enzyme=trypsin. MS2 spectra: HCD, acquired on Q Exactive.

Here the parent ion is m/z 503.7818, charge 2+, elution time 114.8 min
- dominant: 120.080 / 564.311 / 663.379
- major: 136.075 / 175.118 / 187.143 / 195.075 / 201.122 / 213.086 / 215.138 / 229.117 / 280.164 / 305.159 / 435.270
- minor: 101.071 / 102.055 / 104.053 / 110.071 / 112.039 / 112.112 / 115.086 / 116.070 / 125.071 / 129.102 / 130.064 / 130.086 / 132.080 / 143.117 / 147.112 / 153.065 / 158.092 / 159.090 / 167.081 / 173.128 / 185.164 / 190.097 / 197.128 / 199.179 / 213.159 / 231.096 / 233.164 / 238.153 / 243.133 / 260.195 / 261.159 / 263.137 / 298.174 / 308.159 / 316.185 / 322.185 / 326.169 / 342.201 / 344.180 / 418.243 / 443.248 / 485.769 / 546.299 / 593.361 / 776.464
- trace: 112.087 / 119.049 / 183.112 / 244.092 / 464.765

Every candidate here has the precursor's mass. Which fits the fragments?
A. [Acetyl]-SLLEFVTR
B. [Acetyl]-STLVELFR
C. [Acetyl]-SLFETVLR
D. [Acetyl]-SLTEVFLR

Candidate B, [Acetyl]-STLVELFR.

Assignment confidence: high
Interpreted peaks: 102.055 = a1; 112.087 = immonium R-NH3; 120.080 = immonium F; 158.092 = y1-NH3; 175.118 = y1; 185.164 = LV-CO internal; 187.143 = TL-CO internal; 197.128 = TL-H2O internal; 201.122 = VE-CO internal; 213.086 = b2-H2O; 213.159 = LV internal; 215.138 = TL internal; 229.117 = VE internal; 231.096 = b2; 233.164 = LF-CO internal; 243.133 = EL internal; 261.159 = LF internal; 305.159 = y2-NH3; 316.185 = a3; 322.185 = y2; 326.169 = b3-H2O; 342.201 = LVE internal; 344.180 = b3; 418.243 = y3-NH3; 435.270 = y3; 443.248 = b4; 546.299 = y4-H2O; 564.311 = y4; 663.379 = y5; 776.464 = y6